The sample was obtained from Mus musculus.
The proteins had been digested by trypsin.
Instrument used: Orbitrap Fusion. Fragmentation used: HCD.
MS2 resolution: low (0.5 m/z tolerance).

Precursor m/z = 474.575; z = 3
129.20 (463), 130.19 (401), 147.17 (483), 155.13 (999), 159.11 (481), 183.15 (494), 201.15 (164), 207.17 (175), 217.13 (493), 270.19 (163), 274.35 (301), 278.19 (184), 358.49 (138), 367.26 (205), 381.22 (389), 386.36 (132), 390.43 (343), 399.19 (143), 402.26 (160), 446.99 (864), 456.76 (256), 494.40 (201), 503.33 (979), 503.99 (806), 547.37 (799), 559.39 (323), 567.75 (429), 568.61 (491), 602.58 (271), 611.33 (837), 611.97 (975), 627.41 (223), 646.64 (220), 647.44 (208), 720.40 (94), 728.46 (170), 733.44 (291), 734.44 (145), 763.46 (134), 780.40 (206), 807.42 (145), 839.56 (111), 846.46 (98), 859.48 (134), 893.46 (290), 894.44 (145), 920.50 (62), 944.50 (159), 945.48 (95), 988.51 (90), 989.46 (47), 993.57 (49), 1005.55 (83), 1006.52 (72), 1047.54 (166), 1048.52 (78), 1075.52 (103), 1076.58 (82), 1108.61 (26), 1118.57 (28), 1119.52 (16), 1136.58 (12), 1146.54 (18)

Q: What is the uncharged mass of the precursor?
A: Computed: 1420.703 Da. Method: (m/z − 1.00728) × 3.

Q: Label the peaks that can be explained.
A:
mz,ion
147.17,y1 +K
278.19,y2 +M
381.22,y3 +C
390.43,y6^2 +REL
446.99,y7^2 +L
1005.55,y8 +L
503.33,y8^2
567.75,y9^2 +E
611.33,y10^2 +S
646.64,y11^2 +A
201.15,b2 +EA
129.20,y1-H2O
988.51,y8-NH3
183.15,b2-H2O
270.19,b3-H2O
399.19,b4-H2O
494.40,y4 or y8-H2O^2
989.46,y8-NH3 isotope

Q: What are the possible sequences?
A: EASELLRELCMK
Posterior probability: 99%

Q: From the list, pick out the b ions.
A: b2.